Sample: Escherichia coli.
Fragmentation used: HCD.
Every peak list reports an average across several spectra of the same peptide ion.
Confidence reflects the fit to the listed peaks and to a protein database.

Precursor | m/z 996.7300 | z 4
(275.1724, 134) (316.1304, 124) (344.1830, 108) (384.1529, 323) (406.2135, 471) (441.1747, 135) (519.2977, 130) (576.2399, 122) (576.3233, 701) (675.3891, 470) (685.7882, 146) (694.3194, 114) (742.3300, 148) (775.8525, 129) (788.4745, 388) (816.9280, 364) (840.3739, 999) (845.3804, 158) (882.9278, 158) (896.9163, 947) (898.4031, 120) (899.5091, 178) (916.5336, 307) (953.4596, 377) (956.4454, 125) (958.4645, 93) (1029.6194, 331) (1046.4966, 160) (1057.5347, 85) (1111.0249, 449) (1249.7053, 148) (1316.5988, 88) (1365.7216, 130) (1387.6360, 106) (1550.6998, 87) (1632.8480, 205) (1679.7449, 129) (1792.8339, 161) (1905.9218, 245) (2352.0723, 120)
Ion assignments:
m/z 275.1724: y2 +QK
m/z 406.2135: y3 +M
m/z 519.2977: y4 +I
m/z 576.3233: y5 +G
m/z 675.3891: y6 +V
m/z 788.4745: y7 +L
m/z 916.5336: y8 +Q
m/z 1029.6194: y9 +L
m/z 1249.7053: y11 +GY
m/z 1632.8480: y15
m/z 816.9280: y15²⁺
m/z 1057.5347: y27³⁺
m/z 1316.5988: b11
m/z 1387.6360: b12 +A
m/z 694.3194: b12²⁺
m/z 1550.6998: b13 +Y
m/z 775.8525: b13²⁺
m/z 1679.7449: b14 +E
m/z 840.3739: b14²⁺
m/z 1792.8339: b15 +L
m/z 896.9163: b15²⁺
m/z 1905.9218: b16 +L
m/z 953.4596: b16²⁺
m/z 1046.4966: b17²⁺ +W
m/z 1111.0249: b18²⁺ +E
m/z 2352.0723: b19 +M
m/z 899.5091: y8-NH3
m/z 316.1304: internal-WE
m/z 384.1529: internal-PGND
m/z 441.1747: internal-PGNDG
Sequence: Q(-17.03)VVPDYEHLHDAYELLWEMPGNDGYLQLVGIMQK
How sure: almost certain, 99%
Modified residues: cyclisation to pyroglutamate on Q1 | Elemental formula: C182H267N43O54S2 | Theoretical neutral mass: 3982.8910 Da | Intensity explained: 87% | Backbone bonds with an ion: 19 of 33 | Source protein: Ribonucleoside-diphosphate reductase 1 subunit alpha (nrdA, P00452) | Residues: 654-687